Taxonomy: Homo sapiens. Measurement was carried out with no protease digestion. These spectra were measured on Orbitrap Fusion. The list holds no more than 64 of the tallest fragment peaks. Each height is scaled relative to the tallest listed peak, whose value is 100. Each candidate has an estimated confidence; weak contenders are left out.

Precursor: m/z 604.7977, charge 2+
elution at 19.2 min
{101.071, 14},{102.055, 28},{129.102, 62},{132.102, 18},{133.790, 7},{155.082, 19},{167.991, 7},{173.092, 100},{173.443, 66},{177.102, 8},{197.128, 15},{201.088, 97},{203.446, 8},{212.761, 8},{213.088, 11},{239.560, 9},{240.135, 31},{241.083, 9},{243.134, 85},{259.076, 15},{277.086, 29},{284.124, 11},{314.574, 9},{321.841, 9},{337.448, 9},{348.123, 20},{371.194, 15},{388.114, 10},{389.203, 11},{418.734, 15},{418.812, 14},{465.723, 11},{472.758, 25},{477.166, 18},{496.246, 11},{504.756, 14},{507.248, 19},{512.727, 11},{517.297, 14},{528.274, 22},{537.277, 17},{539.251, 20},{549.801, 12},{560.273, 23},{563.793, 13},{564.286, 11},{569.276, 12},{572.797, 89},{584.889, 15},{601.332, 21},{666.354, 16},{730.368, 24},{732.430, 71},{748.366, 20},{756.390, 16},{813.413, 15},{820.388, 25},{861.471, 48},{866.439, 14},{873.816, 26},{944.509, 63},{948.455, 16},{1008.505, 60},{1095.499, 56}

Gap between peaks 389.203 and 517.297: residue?
For a gap of 128.094, the match is lysine (K), with residue mass 128.095.

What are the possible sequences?
AEM[+15.9949]EKSKQEL
Reliability: 0.99

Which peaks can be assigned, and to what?
132.102: y1; 389.203: y3; 517.297: y4; 732.430: y6; 861.471: y7; 1008.505: y8; 504.756: y8++; 569.276: y9++; 201.088: b2; 348.123: b3; 477.166: b4; 820.388: b7; 948.455: b8; 539.251: b9++; 243.134: y2-H2O; 371.194: y3-H2O; 944.509: y8-CH4SO; 472.758: y8-CH4SO++; 496.246: y8-NH3++; 537.277: y9-CH4SO++; 560.273: y9-H2O++; 284.124: b3-CH4SO; 756.390: b7-CH4SO; 465.723: b8-H2O++; 173.092: a2; 572.797: precursor-CH4SO++; 259.076: internal EM[+15.9949]-H2O; 277.086: internal EM[+15.9949]; 101.071: imm(Q); 102.055: imm(E)

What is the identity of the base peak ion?
Peak m/z 173.092 -> a2: the first 2 residues (AE), charge 1+, minus CO.